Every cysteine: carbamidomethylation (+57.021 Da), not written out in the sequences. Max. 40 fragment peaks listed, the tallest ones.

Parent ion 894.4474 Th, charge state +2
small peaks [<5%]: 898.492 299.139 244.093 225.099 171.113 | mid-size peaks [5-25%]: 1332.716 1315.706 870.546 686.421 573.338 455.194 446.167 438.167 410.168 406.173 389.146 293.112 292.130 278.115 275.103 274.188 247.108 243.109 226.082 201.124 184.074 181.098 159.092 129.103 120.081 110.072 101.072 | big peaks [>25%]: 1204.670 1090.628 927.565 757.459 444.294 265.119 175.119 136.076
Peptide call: EYYQNYGLAIEGLVR - firm, 99%
PTMs: none
Calculated mass: 1786.8890 Da
Share of listed intensity explained: 80%
Bond coverage: 11 of 14
Protein match: Pyrimidine 5'-nucleotidase (NCU05264, Q7S8C1)
Residues: 66-80
Taxon: Neurospora crassa
Stretches of unproven order: E1-Y2, Y3-Q4, G12-L13
Ions assigned: 101.07 -> Q immonium, 136.08 -> Y immonium, 171.11 -> GL internal, 175.12 -> y1, 243.11 -> QN internal, 265.12 -> a2, 274.19 -> y2, 275.10 -> b2-H2O, 278.12 -> NY internal, 292.13 -> YQ internal, 293.11 -> b2, 406.17 -> YQN internal, 438.17 -> b3-H2O, 444.29 -> y4, 455.19 -> YYQ internal, 573.34 -> y5, 686.42 -> y6, 757.46 -> y7, 870.55 -> y8, 927.57 -> y9, 1090.63 -> y10, 1204.67 -> y11, 1315.71 -> y12-NH3

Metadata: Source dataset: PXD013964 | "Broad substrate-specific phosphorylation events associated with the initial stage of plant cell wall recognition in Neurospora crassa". This sample is of Neurospora crassa origin. Recorded for this sample: strain: FGSC 2489; genotype: wild type; medium: Vogel's salts, pre-grown on 2% sucrose; treatment: cellobiose; dose: 0.5%; time: 2 minute. enzyme=trypsin. The instrument used was Q Exactive.